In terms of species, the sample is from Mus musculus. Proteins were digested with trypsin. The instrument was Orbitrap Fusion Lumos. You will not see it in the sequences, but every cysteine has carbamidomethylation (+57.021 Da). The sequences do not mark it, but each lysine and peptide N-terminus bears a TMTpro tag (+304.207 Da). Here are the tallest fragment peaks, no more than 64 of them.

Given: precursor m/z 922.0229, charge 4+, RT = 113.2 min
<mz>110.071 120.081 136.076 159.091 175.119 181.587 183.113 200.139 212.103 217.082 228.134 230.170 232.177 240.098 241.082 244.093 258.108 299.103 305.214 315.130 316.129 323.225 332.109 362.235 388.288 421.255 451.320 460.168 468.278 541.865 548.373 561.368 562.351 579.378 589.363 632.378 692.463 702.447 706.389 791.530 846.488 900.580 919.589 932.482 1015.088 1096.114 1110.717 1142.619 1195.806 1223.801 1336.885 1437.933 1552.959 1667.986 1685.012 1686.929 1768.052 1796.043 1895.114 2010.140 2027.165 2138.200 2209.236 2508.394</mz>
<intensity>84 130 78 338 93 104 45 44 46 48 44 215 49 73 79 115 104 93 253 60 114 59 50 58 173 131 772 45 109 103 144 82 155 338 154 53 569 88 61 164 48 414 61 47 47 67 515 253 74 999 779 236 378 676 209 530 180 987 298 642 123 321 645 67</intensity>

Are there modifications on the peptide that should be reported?
No modifications to list.

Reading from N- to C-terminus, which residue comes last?
Lysine (K)

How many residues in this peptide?
23 amino acid residues.

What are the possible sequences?
YKPIILTDDQVDQALWEEQVLQK
Est. probability: 0.99

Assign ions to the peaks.
136.076 is immonium Y, 159.091 is immonium W, 200.139 is internal QV-CO, 217.082 is internal TD, 228.134 is internal QV, 240.098 is internal EQ-H2O, 244.093 is internal DQ, 258.108 is internal EQ, 305.214 is cleaved tag, 315.130 is internal DQA, 316.129 is internal WE, 332.109 is internal TDD, 451.320 is y1, 460.168 is internal TDDQ, 468.278 is b1, 561.368 is y2-H2O, 562.351 is y2-NH3, 579.378 is y2, 692.463 is y3, 791.530 is y4, 900.580 is b2, 919.589 is y5, 1096.114 is b14-H2O^2, 1110.717 is b4, 1195.806 is a5, 1223.801 is b5, 1336.885 is b6, 1437.933 is b7, 1552.959 is b8, 1667.986 is b9, 1768.052 is a10, 1796.043 is b10, 1895.114 is b11, 2010.140 is b12, 2138.200 is b13, 2209.236 is b14, 2508.394 is b16

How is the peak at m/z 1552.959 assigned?
The peak at m/z 1552.959 comes from b8, that is, the first 8 residues (YKPIILTD), charge 1+.

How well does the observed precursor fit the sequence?
Referenced to the computed m/z of 922.0222, the error is +0.8 ppm.